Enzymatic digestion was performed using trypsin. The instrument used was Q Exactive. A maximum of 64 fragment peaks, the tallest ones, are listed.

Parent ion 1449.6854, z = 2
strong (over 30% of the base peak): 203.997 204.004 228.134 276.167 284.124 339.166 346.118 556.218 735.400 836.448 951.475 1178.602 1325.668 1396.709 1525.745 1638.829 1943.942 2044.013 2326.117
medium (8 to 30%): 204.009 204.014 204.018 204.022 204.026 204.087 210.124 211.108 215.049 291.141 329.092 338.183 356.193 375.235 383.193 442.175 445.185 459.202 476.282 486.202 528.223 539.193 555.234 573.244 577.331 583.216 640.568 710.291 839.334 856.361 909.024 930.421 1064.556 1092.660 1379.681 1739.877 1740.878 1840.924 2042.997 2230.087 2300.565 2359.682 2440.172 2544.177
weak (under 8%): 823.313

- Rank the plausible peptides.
  QVQCNPGEVCTTLEAFNLDTGTTTVTR
Posterior probability: 99%

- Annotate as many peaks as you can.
  b2-18 = 210.12; b2-17 = 211.11; b2 = 228.13; y2 = 276.17; PGE internal = 284.12; b3-18 = 338.18; b3-17 = 339.17; QCN internal = 346.12; b3 = 356.19; y3 = 375.24; PGEV internal = 383.19; b4-17 = 442.18; VQCN internal = 445.19; b4 = 459.20; y4 = 476.28; PGEVC internal = 486.20; b5-18 = 555.23; b5-17 = 556.22; b5 = 573.24; y5 = 577.33; b7-17 = 710.29; y7 = 735.40; y8 = 836.45; b8-17 = 839.33; b8 = 856.36; y9 = 951.48; y10 = 1064.56; y11 = 1178.60; y12 = 1325.67; y13-17 = 1379.68; y13 = 1396.71; y14 = 1525.75; y15 = 1638.83; y16 = 1739.88; y16 M+1 = 1740.88; y17 = 1840.92; y18 = 1943.94; y19 = 2043.00; y19 M+1 = 2044.01; y22 = 2326.12; y23 = 2440.17

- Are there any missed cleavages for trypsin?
  None were missed.

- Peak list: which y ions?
  y2, y3, y4, y5, y7, y8, y9, y10, y11, y12, y13, y14, y15, y16, y17, y18, y19, y22 and y23.

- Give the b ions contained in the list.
  b2, b3, b4, b5 and b8.